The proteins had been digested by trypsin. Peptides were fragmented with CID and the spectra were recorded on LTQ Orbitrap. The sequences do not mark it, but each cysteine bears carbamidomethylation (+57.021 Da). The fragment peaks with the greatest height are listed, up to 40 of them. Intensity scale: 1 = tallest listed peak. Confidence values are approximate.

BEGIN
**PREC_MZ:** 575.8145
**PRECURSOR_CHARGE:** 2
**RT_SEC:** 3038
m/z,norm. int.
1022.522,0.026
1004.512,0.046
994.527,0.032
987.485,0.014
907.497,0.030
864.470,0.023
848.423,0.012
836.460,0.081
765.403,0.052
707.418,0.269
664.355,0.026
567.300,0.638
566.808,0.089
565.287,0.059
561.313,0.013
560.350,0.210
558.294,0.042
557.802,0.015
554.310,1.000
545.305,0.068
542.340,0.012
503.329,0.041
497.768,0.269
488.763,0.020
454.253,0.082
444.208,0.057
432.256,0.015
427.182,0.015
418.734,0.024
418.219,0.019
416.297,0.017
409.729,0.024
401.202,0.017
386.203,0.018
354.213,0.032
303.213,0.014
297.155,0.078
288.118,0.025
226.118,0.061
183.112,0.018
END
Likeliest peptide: (carb)-LSAEFGSLRK [0.90]
Chemical formula: C50H83N15O16 | Monoisotopic mass: 1149.6142 Da | Backbone bonds with an ion: 9 of 9 | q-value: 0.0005 | Order not fixed by the main ion series: none
Annotation:
226.118  b2-H2O
288.118  internal SAE
297.155  b3-H2O
303.213  y2
354.213  y6++
409.729  y7-H2O++
416.297  y3
418.734  y7++
444.208  b4
454.253  y8++
488.763  y9-H2O++
497.768  y9++
503.329  y4
542.340  y5-H2O
560.350  y5
566.808  precursor-H2O++
567.300  precursor-NH3++
707.418  y6
836.460  y7
907.497  y8
987.485  b9-NH3
994.527  y9
1004.512  b9